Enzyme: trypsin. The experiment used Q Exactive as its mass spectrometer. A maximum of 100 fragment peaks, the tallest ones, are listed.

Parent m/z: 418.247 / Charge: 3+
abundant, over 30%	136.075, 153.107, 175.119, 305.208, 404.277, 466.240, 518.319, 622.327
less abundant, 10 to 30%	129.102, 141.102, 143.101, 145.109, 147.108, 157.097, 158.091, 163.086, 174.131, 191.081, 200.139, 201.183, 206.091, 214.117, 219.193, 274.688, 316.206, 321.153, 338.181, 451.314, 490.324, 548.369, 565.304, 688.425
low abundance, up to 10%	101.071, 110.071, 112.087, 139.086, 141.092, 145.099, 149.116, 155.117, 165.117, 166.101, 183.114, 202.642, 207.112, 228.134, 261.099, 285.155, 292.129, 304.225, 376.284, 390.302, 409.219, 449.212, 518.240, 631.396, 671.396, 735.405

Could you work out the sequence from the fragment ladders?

The precursor m/z of 418.247 at charge 3+ translates to a neutral mass of 1251.719 Da.

Reading the y ions from the C-terminus, with water plus a proton (19.018) as the start:
y1 175.119: +156.101 = R
y2 338.181: +163.062 = Y
y3 409.219: +71.038 = A
y4 466.240: +57.021 = G
y5 565.304: +99.064 = V
y6 622.327: +57.023 = G
y7 735.405: +113.078 = L/I
From the last y ion up to MH+: 517.32 = possibly G + R, or N + V, after taking off the terminal +304.21 (order not shown)

b series (read from the N-terminus; start 1.007, a proton):
b1 404.277: +403.270 = V with the terminal +304.21
b2 518.319: +114.042 = N
b3 631.396: +113.077 = L/I
b4 688.425: +57.029 = G

Matched to (itraq8)-VNLGVGAYR, 1251.724 Da calc. The mass differences alone cannot distinguish L from I.

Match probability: 99%
Fragment ions: 175.119 = y1 | 338.181 = y2 | 409.219 = y3 | 466.240 = y4 | 565.304 = y5 | 622.327 = y6 | 735.405 = y7 | 404.277 = b1 | 518.319 = b2 | 631.396 = b3 | 688.425 = b4 | 158.091 = y1-17 | 321.153 = y2-17 | 449.212 = y4-17 | 671.396 = b4-17 | 376.284 = a1 | 490.324 = a2 | 129.102 = internal GV-28 | 157.097 = internal GV | 200.139 = internal NL-28 | 214.117 = internal GVG | 228.134 = internal NL | 285.155 = internal NLG | 292.129 = internal GAY | 112.087 = immonium R-17 | 136.075 = immonium Y | 305.208 = cleaved tag